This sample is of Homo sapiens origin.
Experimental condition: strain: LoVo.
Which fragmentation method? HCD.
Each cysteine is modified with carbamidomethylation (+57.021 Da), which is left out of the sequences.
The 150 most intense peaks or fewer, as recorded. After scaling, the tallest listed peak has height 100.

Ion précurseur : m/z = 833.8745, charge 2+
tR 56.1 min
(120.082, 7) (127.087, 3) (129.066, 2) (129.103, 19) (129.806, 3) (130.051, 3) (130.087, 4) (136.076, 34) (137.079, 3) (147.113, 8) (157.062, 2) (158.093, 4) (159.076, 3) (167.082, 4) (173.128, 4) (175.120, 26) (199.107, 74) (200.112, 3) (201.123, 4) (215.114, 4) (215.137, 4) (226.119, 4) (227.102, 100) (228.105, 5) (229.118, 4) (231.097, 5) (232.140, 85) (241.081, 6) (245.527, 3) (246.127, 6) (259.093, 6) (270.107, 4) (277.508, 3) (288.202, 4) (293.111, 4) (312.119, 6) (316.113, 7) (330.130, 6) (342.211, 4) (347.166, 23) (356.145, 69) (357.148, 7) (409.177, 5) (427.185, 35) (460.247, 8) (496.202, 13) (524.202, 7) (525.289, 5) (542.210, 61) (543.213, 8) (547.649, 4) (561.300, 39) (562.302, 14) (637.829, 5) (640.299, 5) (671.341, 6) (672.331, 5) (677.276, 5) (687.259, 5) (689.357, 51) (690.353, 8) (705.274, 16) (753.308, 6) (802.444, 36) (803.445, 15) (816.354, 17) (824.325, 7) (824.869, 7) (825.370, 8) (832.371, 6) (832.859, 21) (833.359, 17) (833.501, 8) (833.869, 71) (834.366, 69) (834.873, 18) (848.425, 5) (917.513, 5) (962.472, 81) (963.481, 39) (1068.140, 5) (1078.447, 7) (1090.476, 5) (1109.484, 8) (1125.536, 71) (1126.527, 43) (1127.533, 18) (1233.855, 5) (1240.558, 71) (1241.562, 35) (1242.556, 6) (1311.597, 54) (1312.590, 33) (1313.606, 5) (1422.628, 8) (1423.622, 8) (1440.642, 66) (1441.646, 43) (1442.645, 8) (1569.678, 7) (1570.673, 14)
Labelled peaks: 175.120 is y1+ +R; 232.140 is y2+ +G; 347.166 is y3+ +D; 460.247 is y4+ +L; 561.300 is y5+ +T; 689.357 is y6+ +Q; 802.444 is y7+ +I; 962.472 is y8+ +C; 1125.536 is y9+ +Y; 1240.558 is y10+ +D; 1311.597 is y11+ +A; 1440.642 is y12+ +E; 1569.678 is y13+ +E; 227.102 is b2+ +PE; 356.145 is b3+ +E; 427.185 is b4+ +A; 542.210 is b5+ +D; 705.274 is b6+ +Y; 158.093 is y1-NH3+; 215.114 is y2-NH3+; 671.341 is y6-H2O+; 672.331 is y6-NH3+; 1422.628 is y12-H2O+; 1423.622 is y12-NH3+; 409.177 is b4-H2O+; 524.202 is b5-H2O+; 687.259 is b6-H2O+; 199.107 is a2+; 677.276 is a6+; 824.869 is prec-H2O++; 825.370 is prec-NH3++; 833.869 is prec++; 201.123 is int LD-CO; 215.137 is int TL; 229.118 is int LD; 231.097 is int EE-CO; 241.081 is int EE-H2O; 259.093 is int EE; 312.119 is int EEA-H2O; 316.113 is int EAD; 330.130 is int EEA; 136.076 is Imm-Y; 137.079 is Imm-Y M+1; 200.112 is a2+ M+1; 228.105 is b2+ M+1; 357.148 is b3+ M+1; 543.213 is b5+ M+1; 562.302 is y5+ M+1; 803.445 is y7+ M+1; 834.366 is prec++ M+1; 834.873 is prec++ M+2; 963.481 is y8+ M+1; 1241.562 is y10+ M+1; 1242.556 is y10+ M+2; 1312.590 is y11+ M+1; 1441.646 is y12+ M+1; 1442.645 is y12+ M+2
Candidate peptides:
1. PEEADYCIQTLDGR [0.99]
PTMs: only the fixed ones
Elemental formula: C69H107N19O27S
Bond coverage: 13 of 13
Protein match: 17S U2 SnRNP complex component HTATSF1 (HTATSF1, O43719)
Position in protein: 322-335
Observed mass: 1665.734 Da
Order taken from the database: none